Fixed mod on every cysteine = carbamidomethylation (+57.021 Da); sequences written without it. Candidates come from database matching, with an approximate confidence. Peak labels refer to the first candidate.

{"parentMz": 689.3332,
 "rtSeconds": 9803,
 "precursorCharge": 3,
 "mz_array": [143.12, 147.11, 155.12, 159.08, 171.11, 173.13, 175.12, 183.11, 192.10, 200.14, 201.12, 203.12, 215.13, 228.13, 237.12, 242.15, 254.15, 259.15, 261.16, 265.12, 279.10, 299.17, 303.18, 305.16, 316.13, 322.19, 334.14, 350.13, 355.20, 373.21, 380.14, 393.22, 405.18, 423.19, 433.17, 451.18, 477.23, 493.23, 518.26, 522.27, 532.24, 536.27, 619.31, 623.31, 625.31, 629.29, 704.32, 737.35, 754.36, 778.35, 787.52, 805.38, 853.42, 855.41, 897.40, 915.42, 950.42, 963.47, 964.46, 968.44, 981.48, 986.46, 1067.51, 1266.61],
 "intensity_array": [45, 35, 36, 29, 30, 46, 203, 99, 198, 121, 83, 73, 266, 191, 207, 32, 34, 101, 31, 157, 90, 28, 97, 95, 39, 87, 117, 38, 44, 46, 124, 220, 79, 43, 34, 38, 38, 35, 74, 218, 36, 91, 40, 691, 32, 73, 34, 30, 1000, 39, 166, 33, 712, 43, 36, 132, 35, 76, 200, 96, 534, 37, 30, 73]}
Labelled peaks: y6 (754.36) | y7 (853.42) | y5 (623.31) | y8 (981.48) | y3 (393.22) | y4 (522.27) | a2 (237.12) | y1 (175.12) | y8-NH3 (964.46) | int VQ (228.13) | b2 (265.12) | b8 (915.42) | int TYD (380.14) | int VQ-CO (200.14) | b3-H2O (334.14) | b9-H2O (968.44) | y2-NH3 (305.16) | b5 (536.27) | int YD (279.10) | y2 (322.19) | b4-H2O (405.18) | y8-H2O (963.47) | b5-H2O (518.26) | y11 (1266.61) | int TSAL (373.21) | int AV-CO (143.12) | b4 (423.19) | b6-H2O (619.31) | int YDA (350.13) | int TYDA (451.18) | b9 (986.46) | b8-H2O (897.40) | int LTYD (493.23) | y11-NH3^2 (625.31) | int AV (171.11) | b10-H2O (1067.51) | int SA (159.08) | int AVQ (299.17)
Top candidate: YTSALTYDAVQVMTEAFR [99%]
Mods: none
Chemical formula: C92H140N22O30S
Monoisotopic mass: 2064.9826 Da
Error: -2.4 ppm
Intensity explained: 77%
Protein's organism: Mus musculus
Neutral mass: 2064.978 Da
Stretches of unproven order: Y1-T2, S3-A4, T6-Y7

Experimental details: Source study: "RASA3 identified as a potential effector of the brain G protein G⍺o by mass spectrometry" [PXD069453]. Sample organism: Mus musculus. Sample conditions: material: whole brain lysate immunoprecipitate; treatment: anti-Gαo IP, GTPγS; dose: 100 µM nucleotide; extract: gel plug in-gel tryptic digest. Digested with trypsin. Acquisition was done on Q Exactive Plus.